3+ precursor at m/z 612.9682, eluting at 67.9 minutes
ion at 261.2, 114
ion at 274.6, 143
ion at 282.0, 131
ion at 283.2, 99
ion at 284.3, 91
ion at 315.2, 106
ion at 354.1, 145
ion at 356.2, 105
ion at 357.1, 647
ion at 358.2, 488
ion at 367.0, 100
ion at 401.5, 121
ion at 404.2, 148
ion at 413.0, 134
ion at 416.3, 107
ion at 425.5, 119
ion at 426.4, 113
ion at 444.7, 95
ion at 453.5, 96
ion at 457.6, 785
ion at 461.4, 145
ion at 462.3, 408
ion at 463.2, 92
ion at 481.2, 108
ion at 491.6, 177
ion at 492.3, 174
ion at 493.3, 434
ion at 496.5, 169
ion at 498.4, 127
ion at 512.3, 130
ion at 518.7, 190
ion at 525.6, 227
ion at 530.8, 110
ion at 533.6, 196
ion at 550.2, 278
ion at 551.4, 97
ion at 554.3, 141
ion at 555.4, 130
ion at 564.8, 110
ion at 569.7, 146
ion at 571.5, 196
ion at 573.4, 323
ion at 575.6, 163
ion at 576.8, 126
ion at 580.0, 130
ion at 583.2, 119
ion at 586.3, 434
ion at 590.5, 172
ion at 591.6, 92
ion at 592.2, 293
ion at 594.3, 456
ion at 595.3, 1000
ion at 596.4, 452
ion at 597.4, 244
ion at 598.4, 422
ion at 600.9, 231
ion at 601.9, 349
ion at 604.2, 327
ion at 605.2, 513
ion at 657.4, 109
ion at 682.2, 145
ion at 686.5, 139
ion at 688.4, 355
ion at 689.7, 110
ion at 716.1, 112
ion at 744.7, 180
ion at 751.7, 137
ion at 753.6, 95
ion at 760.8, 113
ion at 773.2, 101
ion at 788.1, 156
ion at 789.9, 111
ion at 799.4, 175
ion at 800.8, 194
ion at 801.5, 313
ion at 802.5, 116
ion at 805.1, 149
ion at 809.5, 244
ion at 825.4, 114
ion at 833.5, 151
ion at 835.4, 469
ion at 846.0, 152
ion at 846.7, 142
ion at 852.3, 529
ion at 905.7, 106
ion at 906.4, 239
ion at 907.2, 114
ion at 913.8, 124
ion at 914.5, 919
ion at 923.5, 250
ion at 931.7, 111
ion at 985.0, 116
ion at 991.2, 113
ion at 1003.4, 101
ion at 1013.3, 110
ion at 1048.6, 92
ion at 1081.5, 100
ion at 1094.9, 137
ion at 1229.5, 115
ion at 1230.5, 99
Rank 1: MAAWLDLIADEFEANK - confident, 99%
Monoisotopic mass: 1835.8764 Da; Measured neutral mass: 1835.883 Da; Residues the ladder does not order: M1-L5, D10-F12
Fragment assignments: b8+ 914.5, b8++ 457.6, y7+ 852.3, b9++ 493.3, y8++ 462.3, b6+ 688.4, b5+ 573.4, b7+ 801.5, y8+ 923.5, y10++ 575.6, b15++ 846.0, y4+ 461.4, b7+ iso1 802.5, y2+ 261.2, b13++ 753.6

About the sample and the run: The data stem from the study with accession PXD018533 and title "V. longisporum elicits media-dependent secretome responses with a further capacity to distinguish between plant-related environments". Source species: Verticillium longisporum. Sample conditions: strain: Vl43; material: culture supernatant (exoproteome); medium: simulated xylem medium; time: 4 days in test medium after 4 days pre-culture. Digestion was done with trypsin. The instrument was LTQ Orbitrap Velos, and the fragmentation method was CID. Fragment m/z values are accurate only to about 0.5.